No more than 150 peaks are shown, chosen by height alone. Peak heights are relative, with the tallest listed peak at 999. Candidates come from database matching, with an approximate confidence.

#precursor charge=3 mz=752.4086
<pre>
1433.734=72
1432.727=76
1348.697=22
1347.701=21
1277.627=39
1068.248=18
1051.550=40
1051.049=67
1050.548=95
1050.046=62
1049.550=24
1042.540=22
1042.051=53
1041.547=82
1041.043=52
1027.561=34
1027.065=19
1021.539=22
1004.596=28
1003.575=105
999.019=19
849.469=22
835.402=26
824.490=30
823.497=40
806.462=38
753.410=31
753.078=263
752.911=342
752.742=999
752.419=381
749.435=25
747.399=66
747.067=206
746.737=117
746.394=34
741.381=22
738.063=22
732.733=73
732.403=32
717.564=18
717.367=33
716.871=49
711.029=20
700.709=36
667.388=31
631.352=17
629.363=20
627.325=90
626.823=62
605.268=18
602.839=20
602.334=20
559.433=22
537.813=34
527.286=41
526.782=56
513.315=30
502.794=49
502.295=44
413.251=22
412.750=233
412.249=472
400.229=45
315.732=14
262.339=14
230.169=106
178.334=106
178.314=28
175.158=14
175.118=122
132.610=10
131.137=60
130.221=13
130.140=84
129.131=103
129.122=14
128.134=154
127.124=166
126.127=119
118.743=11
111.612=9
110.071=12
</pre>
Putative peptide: (tmt)-K(tmt)ATEDAEGGDGPRLPQR
ID confidence: 90%
Mods: a TMT 6/10/11-plex tag on the N-terminus and a TMT 6/10/11-plex tag on K1
Calculated mass: 2254.2072 Da
Precursor error: -1.4 ppm
Intensity explained: 50%
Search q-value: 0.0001
Protein match: Arginine/serine-rich protein PNISR (PNISR, Q8TF01)
Species: Homo sapiens
Measured neutral mass: 2254.204 Da
Order not fixed by the main ion series: K1-D5, G8-D10, G11-R13, P15-Q16
Fragment annotation: y7 2+ (412.249) | y7 2+ isotope (412.750) | prec-NH3 3+ isotope (747.067) | reporter ion (127.124) | reporter ion (128.134) | y1 (175.118) | reporter ion (126.127) | prec-NH3 3+ (746.737) | cleaved tag (230.169) | b5 (1003.575) | reporter ion (129.131) | y12 2+ isotope (627.325) | reporter ion (130.140) | b16 2+ isotope (1041.547) | b10 (1432.727) | b10 isotope (1433.734) | prec-NH3 3+ 2nd isotope (747.399) | y12 2+ (626.823) | reporter ion (131.137) | y10 2+ (526.782) | b16 2+ 2nd isotope (1042.051) | b16 2+ (1041.043) | b5 2+ isotope (502.794) | b10 2+ (716.871) | y3 (400.229) | b5 2+ (502.295) | y10 2+ isotope (527.286) | y7 (823.497) | y7-NH3 (806.462) | b6 2+ (537.813) | b10 2+ isotope (717.367) | y4 (513.315) | y6-NH3 (749.435) | a1 (559.433) | y7 2+ 2nd isotope (413.251) | b7 2+ (602.334) | b7 2+ isotope (602.839)

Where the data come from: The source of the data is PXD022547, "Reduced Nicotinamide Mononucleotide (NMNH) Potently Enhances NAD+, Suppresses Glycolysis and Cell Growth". Taxon: Homo sapiens. Digestion of the proteins employed trypsin. These are HCD spectra acquired on Orbitrap Fusion Lumos.